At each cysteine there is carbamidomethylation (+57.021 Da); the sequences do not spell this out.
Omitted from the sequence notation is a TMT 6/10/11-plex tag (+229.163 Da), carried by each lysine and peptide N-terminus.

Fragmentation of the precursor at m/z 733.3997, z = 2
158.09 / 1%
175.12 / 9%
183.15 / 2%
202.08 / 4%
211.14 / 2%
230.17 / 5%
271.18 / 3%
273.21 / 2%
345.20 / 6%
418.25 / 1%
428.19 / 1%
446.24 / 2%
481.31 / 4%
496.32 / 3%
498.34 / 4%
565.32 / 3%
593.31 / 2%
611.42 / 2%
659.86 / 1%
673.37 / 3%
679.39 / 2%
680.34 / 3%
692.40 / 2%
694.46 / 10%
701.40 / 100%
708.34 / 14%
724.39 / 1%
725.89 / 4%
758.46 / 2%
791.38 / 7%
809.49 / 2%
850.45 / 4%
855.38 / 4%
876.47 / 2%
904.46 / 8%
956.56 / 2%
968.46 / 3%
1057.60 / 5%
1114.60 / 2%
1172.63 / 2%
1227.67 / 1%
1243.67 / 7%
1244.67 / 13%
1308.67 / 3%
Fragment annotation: 158.09: y1-NH3 | 175.12: y1 | 230.17: tag ion | 271.18: y2-NH3 | 345.20: b1 | 418.25: a2 | 446.24: b2 | 481.31: y4-NH3 | 498.34: y4 | 565.32: a3 | 593.31: b3 | 611.42: y5 | 680.34: a4 | 694.46: y6-CH4SO | 701.40: p-CH4SO++ | 708.34: b4 | 724.39: p-H2O++ | 758.46: y6 | 791.38: b5-CH4SO | 809.49: y7-CH4SO | 855.38: b5 | 904.46: b6-CH4SO | 956.56: y8-CH4SO | 968.46: b6 | 1057.60: y9-CH4SO | 1114.60: b8-CH4SO
Possible peptides: {"DTFDM[+15.9949]IPILR": "99%"}
PTMs: oxidation on M5; Chemical formula: C63[13C]4H109N14[15N]O19S; Monoisotopic mass: 1464.7849 Da; Share of listed intensity explained: 78%; Bonds covered: 7 of 9; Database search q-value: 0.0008; Measured neutral mass: 1464.785 Da

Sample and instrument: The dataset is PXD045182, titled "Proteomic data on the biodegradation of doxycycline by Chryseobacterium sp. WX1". Species sampled: Chryseobacterium sp. P567. Recorded for this sample: strain: WX1; material: cells; time: 24 h; medium: doxycycline degradation medium. Digestion enzyme: trypsin. Fragmentation was carried out by HCD, with Orbitrap Exploris 480 as the instrument.